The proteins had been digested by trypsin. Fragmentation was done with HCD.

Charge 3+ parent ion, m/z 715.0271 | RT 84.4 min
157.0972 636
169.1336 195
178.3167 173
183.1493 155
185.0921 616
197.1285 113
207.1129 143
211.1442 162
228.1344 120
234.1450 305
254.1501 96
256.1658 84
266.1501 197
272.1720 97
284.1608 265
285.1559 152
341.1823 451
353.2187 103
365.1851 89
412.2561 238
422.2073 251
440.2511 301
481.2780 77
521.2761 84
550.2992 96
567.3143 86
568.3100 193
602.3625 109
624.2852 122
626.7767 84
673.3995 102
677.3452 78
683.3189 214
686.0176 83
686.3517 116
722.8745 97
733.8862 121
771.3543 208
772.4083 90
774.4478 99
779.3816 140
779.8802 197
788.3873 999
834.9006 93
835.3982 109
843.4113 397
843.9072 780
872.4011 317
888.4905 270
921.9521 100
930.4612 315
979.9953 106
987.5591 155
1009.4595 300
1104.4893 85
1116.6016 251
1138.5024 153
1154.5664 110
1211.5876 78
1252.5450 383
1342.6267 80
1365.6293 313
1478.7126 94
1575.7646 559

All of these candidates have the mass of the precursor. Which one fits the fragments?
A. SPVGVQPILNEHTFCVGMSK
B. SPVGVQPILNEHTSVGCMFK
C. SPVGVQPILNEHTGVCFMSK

Option A.

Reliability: 99%
Ions assigned: 234.1450 -> y2 +SK, 365.1851 -> y3 +M, 422.2073 -> y4 +G, 521.2761 -> y5 +V, 624.2852 -> y6 +C, 771.3543 -> y7 +F, 872.4011 -> y8 +T, 1009.4595 -> y9 +H, 1138.5024 -> y10 +E, 1252.5450 -> y11 +N, 626.7767 -> y11^2+, 1365.6293 -> y12 +L, 683.3189 -> y12^2+, 1478.7126 -> y13 +I, 1575.7646 -> y14 +P, 788.3873 -> y14^2+, 930.4612 -> y17^2+ +GVQ, 979.9953 -> y18^2+ +V, 686.0176 -> y19^3+ +P, 185.0921 -> b2 +SP, 284.1608 -> b3 +V, 341.1823 -> b4 +G, 440.2511 -> b5 +V, 568.3100 -> b6 +Q, 779.3816 -> y14-H2O^2+, 779.8802 -> y14-NH3^2+, 843.4113 -> y15-H2O^2+, 843.9072 -> y15-NH3^2+, 921.9521 -> y17-NH3^2+, 266.1501 -> b3-H2O, 550.2992 -> b6-H2O, 987.5591 -> b10-H2O, 1116.6016 -> b11-H2O, 157.0972 -> a2, 256.1658 -> a3, 412.2561 -> a5, 169.1336 -> internal PV-CO, 183.1493 -> internal PI-CO, 197.1285 -> internal PV, 211.1442 -> internal PI, 228.1344 -> internal VQ, 254.1501 -> internal PVG, 285.1559 -> internal GVQ, 353.2187 -> internal PVGV, 481.2780 -> internal PVGVQ, 567.3143 -> internal PILNE, 686.3517 -> y19^3+ isotope